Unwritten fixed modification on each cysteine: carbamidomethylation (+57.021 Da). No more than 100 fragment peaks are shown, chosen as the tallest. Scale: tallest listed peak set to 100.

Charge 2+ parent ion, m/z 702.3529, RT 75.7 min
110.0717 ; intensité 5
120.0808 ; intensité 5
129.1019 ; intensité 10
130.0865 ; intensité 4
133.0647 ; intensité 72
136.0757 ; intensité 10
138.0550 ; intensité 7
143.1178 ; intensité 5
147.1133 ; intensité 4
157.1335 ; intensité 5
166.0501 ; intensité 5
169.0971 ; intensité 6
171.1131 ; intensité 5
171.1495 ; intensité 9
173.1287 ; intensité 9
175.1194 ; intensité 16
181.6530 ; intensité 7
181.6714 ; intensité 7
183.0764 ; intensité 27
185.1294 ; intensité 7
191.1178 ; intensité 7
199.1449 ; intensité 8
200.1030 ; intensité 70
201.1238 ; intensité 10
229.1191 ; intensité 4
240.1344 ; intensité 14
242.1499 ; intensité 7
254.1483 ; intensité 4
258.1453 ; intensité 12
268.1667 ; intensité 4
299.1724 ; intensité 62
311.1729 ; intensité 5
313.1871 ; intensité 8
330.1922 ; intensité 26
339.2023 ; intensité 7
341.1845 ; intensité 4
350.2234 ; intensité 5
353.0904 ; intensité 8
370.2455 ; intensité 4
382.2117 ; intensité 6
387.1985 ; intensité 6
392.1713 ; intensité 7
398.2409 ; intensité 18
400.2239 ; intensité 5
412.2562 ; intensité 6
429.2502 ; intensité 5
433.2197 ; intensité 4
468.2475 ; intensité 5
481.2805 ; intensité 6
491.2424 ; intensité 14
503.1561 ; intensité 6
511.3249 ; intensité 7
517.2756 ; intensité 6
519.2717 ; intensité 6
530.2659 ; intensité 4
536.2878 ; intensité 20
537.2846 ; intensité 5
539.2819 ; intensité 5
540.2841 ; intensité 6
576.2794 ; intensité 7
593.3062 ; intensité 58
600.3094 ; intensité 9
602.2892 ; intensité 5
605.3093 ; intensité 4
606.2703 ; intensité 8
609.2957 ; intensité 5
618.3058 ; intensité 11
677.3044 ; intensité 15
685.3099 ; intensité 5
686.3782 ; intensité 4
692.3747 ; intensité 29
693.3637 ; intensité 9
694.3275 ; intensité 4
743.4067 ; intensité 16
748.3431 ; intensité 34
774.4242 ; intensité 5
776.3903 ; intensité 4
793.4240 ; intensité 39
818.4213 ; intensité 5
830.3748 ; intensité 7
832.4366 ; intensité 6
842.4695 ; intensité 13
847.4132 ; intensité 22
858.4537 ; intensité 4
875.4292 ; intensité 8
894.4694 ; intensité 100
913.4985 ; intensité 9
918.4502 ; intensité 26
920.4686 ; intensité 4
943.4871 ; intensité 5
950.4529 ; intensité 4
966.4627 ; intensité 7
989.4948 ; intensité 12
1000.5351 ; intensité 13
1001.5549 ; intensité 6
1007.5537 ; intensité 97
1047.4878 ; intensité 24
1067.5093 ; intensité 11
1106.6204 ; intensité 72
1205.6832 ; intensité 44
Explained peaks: [(175.1194, "y1"), (392.1713, "y3"), (491.2424, "y4"), (606.2703, "y5"), (677.3044, "y6"), (748.3431, "y7"), (847.4132, "y8"), (918.4502, "y9"), (1047.4878, "y10"), (258.1453, "b3"), (830.3748, "y8-NH3"), (240.1344, "b3-H2O"), (339.2023, "b4-H2O"), (468.2475, "b5-H2O"), (539.2819, "b6-H2O"), (129.1019, "a2")]
Leading candidate: GVTVEAVAADVGCR (99%)
Modified residues: only the fixed ones | Chemical formula: C57H98N18O21S | Error: +2.7 ppm | Backbone bonds with an ion: 10 of 13 | Source protein: Phenolphthiocerol/phthiocerol polyketide synthase subunit A (ppsA, P9WQE7) | Residues: 1555-1568 | Measured neutral mass: 1402.691 Da | Order taken from the database: G1-T3, G12-C13
Likely also present: AQVVLTTVGPYTR (2+), giving b2 200.1030, b3 299.1724, b4 398.2409, b5 511.3249, y4 536.2878, y5 593.3062, y6 692.3747, y7 793.4240, y8 894.4694, y9 1007.5537, y10 1106.6204

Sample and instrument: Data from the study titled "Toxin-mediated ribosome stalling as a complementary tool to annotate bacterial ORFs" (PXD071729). In terms of species, the sample is from Mycobacterium tuberculosis H37Rv. Proteins were cut into peptides with trypsin. The mass spectrometer used for acquisition was Orbitrap Eclipse.